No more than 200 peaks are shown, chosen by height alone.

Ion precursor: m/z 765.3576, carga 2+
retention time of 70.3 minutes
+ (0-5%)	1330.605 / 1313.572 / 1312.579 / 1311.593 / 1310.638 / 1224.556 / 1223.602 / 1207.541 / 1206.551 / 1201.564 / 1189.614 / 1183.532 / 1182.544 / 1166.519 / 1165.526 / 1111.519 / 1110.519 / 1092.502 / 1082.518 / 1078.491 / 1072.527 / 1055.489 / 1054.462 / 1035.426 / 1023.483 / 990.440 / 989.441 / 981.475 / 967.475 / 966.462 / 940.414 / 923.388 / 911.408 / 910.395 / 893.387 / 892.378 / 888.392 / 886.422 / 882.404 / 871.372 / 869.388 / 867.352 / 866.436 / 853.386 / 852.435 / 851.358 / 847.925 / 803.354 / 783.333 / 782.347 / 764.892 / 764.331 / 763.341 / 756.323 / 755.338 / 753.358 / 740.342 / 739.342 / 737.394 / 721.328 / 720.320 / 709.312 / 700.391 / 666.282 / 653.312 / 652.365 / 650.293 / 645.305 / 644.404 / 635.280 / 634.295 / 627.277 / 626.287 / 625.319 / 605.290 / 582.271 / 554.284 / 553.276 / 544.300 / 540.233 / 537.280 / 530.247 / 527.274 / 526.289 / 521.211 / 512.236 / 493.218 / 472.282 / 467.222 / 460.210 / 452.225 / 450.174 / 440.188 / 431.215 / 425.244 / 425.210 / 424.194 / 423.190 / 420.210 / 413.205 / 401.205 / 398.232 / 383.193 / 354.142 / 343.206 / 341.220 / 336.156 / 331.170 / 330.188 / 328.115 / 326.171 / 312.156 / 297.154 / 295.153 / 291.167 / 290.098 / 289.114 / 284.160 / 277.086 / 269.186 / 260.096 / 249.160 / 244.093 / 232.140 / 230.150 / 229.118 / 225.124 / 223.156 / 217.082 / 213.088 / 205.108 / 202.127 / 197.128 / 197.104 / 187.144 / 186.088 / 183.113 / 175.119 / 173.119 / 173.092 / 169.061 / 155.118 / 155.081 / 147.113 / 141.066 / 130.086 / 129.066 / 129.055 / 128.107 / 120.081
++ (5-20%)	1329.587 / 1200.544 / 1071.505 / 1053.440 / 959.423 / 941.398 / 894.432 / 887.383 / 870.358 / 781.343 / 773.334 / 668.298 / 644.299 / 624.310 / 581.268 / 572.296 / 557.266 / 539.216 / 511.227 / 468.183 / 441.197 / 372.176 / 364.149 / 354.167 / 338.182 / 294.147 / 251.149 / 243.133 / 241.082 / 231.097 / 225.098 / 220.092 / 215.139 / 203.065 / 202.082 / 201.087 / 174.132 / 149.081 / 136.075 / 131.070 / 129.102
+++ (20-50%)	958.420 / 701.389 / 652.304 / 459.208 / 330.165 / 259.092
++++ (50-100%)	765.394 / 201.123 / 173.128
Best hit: SLEELANESHISNS
Est. probability: 0.99
Modified residues: none
Molecular formula: C62H100N18O27
Error: +0.1 ppm
Bonds covered: 10 of 13
Residues the ladder does not order: S1-L2, I11-S12, N13-S14
Fragment assignments:
ion	m/z
a2	173.128
b2	201.123
int. EE	259.092
b3	330.165
y9	958.420
b4	459.208
y8	887.383
y5	557.266
y10	1071.505
int. LEE	372.176
y6	644.299
int. NESH	468.183
int. LE	243.133
int. LEE-H2O	354.167
int. EE-H2O	241.082
y12	1329.587
y2-H2O	202.082
y7	773.334
int. SHI	338.182
b4-H2O	441.197
y9 13C	959.423
y11	1200.544
y8-NH3	870.358
y9-NH3	941.398
int. LE-CO	215.139
y2	220.092
int. EE-CO	231.097
int. SH	225.098
int. HI	251.149
y2-NH3	203.065
a2 13C	174.132
b5	572.296
int. AN	186.088
b5-H2O	554.284
b3-H2O	312.156
a4	431.215
b10-H2O	1092.502
a5	544.300
y9-H2O	940.414
y8 13C	888.392
b8-NH3	869.388
y6-NH3	627.277
y6 13C	645.305
int. NE	244.093
int. ES	217.082
int. HI-CO	223.156
int. SHIS	425.210
y3-H2O	289.114
y3-NH3	290.098
b4 13C	460.210
y11-H2O	1182.544
y4	420.210
b11-NH3	1206.551
b3 13C	331.170
int. ESH	354.142
y7-H2O	755.338
int. ESHI	467.222
b8	886.422
b2-H2O	183.113
int. LE-H2O	225.124
int. HISN	452.225
int. SH-CO	197.104
int. EE 13C	260.096
b2 13C	202.127
y6-H2O	626.287

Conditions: Origin (species): Marchantia polymorpha. Proteins were digested with trypsin. Instrument used: Orbitrap Exploris 480. Fragmentation used: HCD.